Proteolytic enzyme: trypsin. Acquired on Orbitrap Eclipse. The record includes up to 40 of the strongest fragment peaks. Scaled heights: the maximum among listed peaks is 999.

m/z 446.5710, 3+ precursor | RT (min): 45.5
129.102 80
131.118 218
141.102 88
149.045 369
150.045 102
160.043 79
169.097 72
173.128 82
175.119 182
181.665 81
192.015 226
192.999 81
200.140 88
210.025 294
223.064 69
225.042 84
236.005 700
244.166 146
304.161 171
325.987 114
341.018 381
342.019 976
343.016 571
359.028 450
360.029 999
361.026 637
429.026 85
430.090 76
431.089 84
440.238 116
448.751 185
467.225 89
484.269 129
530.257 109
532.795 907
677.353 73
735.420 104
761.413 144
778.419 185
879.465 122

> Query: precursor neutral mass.
Result 1336.691 Da; calc: (m/z − 1.00728) × 3.

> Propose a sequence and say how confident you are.
#1 LC(+57.02)PAPLRPEER | 99%

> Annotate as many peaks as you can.
y1	175.12
y2	304.16
y7-NH3 2+	440.24
y7 2+	448.75
y8 2+	484.27
y4	530.26
y9 2+	532.80
y7-NH3	879.47

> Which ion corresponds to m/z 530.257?
That peak, m/z 530.257, is y4: the last 4 residues (PEER), charge 1+.

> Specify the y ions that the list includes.
y1, y2, y4, y7, y8 and y9.